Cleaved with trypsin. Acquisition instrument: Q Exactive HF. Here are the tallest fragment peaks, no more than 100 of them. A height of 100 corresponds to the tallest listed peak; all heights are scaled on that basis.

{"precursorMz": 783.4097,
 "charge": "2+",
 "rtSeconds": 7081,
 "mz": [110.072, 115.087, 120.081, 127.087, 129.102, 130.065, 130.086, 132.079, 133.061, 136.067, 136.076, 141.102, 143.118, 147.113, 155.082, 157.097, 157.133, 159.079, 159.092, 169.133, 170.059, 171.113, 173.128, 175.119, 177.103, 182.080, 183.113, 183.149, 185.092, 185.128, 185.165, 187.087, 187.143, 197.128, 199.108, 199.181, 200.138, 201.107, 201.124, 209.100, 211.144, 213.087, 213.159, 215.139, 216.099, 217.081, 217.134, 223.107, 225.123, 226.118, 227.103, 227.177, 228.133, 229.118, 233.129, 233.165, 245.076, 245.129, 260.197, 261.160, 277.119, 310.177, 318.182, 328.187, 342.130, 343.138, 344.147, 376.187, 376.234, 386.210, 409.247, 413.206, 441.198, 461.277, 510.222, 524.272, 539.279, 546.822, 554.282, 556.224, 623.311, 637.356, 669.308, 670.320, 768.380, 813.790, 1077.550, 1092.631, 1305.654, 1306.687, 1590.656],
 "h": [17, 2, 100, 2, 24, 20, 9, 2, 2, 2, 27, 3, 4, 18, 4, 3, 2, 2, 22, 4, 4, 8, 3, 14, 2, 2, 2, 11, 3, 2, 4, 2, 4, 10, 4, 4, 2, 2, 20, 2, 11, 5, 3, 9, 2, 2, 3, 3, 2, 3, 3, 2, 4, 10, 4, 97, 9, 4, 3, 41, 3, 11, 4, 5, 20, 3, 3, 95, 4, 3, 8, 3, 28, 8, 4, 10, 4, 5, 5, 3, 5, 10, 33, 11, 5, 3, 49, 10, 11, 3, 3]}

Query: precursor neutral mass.
1564.805 Da, the result of (m/z minus 1.00728) times 2.

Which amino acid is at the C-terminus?
Lysine [K].

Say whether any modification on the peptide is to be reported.
Negative.

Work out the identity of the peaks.
120.081 immonium F, 129.102 y1-H2O+, 130.086 y1-NH3+, 136.076 immonium Y, 147.113 y1+, 183.149 internal IP-CO, 185.092 internal PD-CO, 185.165 internal VL-CO, 201.124 internal ID-CO, 211.144 internal IP, 213.087 internal PD, 213.159 internal VL, 217.081 internal DE-CO, 229.118 internal ID, 233.165 a2+, 245.076 internal DE, 261.160 b2+, 310.177 y2+, 328.187 internal VLD, 342.130 internal PDE, 344.147 internal DEV, 376.187 b3+, 409.247 y3+, 441.198 internal DIPD, 524.272 y4+, 539.279 y9++, 554.282 internal PDEVL, 637.356 y5+, 669.308 internal PDEVLD, 1077.550 y9+, 1305.654 y11+

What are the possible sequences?
FIDIPDEVLDVYK
Assignment confidence: almost certain, 99%

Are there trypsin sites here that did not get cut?
None.

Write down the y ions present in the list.
y1, y2, y3, y4, y5, y9 and y11.

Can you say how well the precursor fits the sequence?
The calculated m/z comes out at 783.4085, for an error of +1.5 ppm.

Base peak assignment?
The m/z 120.081 peak is immonium F, meaning the immonium ion of phenylalanine.